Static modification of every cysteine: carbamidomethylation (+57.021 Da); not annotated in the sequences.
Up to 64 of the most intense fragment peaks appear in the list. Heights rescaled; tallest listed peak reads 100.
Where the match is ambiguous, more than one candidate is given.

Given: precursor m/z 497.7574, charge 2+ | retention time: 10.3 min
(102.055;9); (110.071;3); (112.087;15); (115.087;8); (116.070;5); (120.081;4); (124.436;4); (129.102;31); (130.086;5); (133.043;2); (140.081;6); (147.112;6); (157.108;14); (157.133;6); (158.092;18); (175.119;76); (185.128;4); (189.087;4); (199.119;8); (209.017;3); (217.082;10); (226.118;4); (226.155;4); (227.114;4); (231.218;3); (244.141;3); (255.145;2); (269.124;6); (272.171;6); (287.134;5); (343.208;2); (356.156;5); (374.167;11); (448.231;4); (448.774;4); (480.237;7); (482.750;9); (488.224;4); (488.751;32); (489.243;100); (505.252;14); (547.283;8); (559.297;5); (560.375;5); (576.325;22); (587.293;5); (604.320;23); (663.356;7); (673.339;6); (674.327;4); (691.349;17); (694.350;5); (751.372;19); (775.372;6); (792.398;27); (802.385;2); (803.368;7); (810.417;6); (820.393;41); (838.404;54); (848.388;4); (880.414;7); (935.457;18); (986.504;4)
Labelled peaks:
  175.119 y1 +R
  547.283 y5
  694.350 y6 +F
  751.372 y7 +G
  838.404 y8 +S
  244.141 b2 +RS
  448.231 b4 +GF
  505.252 b5 +G
  604.320 b6 +V
  691.349 b7 +S
  820.393 b8 +E
  157.108 y1-H2O
  158.092 y1-NH3
  287.134 y2-NH3
  374.167 y3-NH3
  227.114 b2-NH3
  488.224 b5-NH3
  587.293 b6-NH3
  673.339 b7-H2O
  674.327 b7-NH3
  802.385 b8-H2O
  803.368 b8-NH3
  576.325 a6
  663.356 a7
  792.398 a8
  488.751 precursor-H2O²⁺
  489.243 precursor-NH3²⁺
  189.087 internal-SE-CO
  217.082 internal-SE
  102.055 immonium E
  112.087 immonium R-NH3
  120.081 immonium F
Best candidate: RSGFGVSER
How sure: 99%
Other candidates: nothing close
Modifications: none
Chemical formula: C41H67N15O14
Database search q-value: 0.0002
Protein: Junctophilin-2 (JPH2, Q9BR39)
Protein positions: 300-308
Taxon: Homo sapiens
Stretches of unproven order: none

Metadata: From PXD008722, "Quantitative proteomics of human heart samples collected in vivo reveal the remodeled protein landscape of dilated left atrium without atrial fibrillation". Species sampled: Homo sapiens. The sample: material: right atrium biopsy; clinical group: mitral valve regurgitation; fraction: 9. Peptides were produced with trypsin as the protease. The measurements used Q Exactive as the mass spectrometer and HCD for fragmentation.